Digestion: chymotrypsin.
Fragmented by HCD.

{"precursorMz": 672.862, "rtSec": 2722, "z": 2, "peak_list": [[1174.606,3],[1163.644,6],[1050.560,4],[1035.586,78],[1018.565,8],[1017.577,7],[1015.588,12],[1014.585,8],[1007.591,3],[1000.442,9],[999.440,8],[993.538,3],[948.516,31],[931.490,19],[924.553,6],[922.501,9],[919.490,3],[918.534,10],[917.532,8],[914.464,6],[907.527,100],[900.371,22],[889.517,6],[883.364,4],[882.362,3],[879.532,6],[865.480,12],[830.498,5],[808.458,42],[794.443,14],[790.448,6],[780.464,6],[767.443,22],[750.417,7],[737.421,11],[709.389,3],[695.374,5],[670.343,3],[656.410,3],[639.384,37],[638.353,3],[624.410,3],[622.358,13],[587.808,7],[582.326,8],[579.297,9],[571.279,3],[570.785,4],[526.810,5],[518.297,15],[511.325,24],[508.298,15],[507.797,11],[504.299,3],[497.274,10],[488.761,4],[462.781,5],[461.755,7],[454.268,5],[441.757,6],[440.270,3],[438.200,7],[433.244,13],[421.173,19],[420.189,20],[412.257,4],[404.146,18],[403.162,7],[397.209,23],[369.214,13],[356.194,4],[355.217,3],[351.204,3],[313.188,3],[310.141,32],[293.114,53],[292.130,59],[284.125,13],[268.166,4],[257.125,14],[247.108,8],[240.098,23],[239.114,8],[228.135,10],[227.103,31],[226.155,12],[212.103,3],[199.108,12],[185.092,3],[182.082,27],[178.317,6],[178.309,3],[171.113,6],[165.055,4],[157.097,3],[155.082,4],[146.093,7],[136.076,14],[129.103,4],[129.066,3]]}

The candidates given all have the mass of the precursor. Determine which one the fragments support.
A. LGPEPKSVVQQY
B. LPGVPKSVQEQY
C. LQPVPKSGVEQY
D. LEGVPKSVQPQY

Choice A (LGPEPKSVVQQY). Matching b and y ions: 18 for A, 7 for B, 6 for C and 6 for D.

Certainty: 0.99
Explained peaks:
m/z 136.08: Y immonium
m/z 155.08: GP internal
m/z 171.11: b2
m/z 182.08: y1
m/z 199.11: PE-CO internal
m/z 226.16: PK internal
m/z 227.10: PE internal
m/z 228.14: VQ internal
m/z 257.13: QQ internal
m/z 268.17: b3
m/z 284.13: GPE internal
m/z 292.13: y2-H2O
m/z 293.11: y2-NH3
m/z 310.14: y2
m/z 313.19: PKS internal
m/z 356.19: VQQ internal
m/z 369.21: a4
m/z 397.21: b4
m/z 412.26: PKSV internal
m/z 420.19: y3-H2O
m/z 421.17: y3-NH3
m/z 438.20: y3
m/z 454.27: b9²⁺
m/z 511.33: PKSVV internal
m/z 518.30: b10²⁺
m/z 579.30: y10-NH3²⁺
m/z 582.33: b11²⁺
m/z 587.81: y10²⁺
m/z 622.36: b6
m/z 638.35: PEPKSV internal
m/z 639.38: PKSVVQ internal
m/z 709.39: b7
m/z 780.46: a8
m/z 790.45: b8-H2O
m/z 808.46: b8
m/z 879.53: a9
m/z 889.52: b9-H2O
m/z 907.53: b9
m/z 931.49: y8-NH3
m/z 948.52: y8
m/z 1007.59: a10
m/z 1017.58: b10-H2O
m/z 1018.57: b10-NH3
m/z 1035.59: b10
m/z 1163.64: b11
m/z 1174.61: y10